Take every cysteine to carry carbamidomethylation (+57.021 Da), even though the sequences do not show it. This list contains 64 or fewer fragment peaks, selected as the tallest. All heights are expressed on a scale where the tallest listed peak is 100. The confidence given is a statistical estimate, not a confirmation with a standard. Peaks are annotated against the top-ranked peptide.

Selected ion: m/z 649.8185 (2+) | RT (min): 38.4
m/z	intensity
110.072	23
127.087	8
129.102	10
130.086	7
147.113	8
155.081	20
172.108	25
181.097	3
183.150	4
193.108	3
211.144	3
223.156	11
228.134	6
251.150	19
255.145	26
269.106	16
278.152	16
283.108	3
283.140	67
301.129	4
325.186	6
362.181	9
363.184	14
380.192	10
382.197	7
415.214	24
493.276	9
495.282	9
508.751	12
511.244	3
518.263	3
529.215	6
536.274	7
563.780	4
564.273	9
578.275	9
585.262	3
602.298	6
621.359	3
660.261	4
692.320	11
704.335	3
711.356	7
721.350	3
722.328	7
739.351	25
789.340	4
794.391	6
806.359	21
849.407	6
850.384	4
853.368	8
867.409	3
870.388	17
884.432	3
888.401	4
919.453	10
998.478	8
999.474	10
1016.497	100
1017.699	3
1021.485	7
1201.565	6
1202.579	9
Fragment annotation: 147.113: y1 +K, 278.152: y2 +M, 415.214: y3 +H, 578.275: y4 +Y, 692.320: y5 +N, 806.359: y6 +N, 919.453: y7 +L, 1016.497: y8 +P, 508.751: y8++, 1201.565: y10 +GQ, 155.081: b2 +PG, 283.140: b3 +Q, 380.192: b4 +P, 493.276: b5 +L, 884.432: b8 +NNY, 1021.485: b9 +H, 511.244: b9++, 129.102: y1-H2O, 130.086: y1-NH3, 789.340: y6-NH3, 999.474: y8-NH3, 564.273: y9-NH3++, 362.181: b4-H2O, 704.335: b7-NH3, 127.087: a2, 255.145: a3, 183.150: int(PL-CO), 211.144: int(PL), 228.134: int(LN), 269.106: int(HM), 301.129: int(YH), 325.186: int(PLN), 529.215: int(NNYH), 739.351: int(PLNNYH), 110.072: imm(H), 1202.579: y10 isotope
Suggested sequence: PGQPLNNYHMK (0.99)
PTMs: none; Chemical formula: C57H87N17O16S; Calculated mass: 1297.6237 Da; Mass error: -1.0 ppm; Order taken from the database: none

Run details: The sample material stems from Homo sapiens. Fragmented using HCD.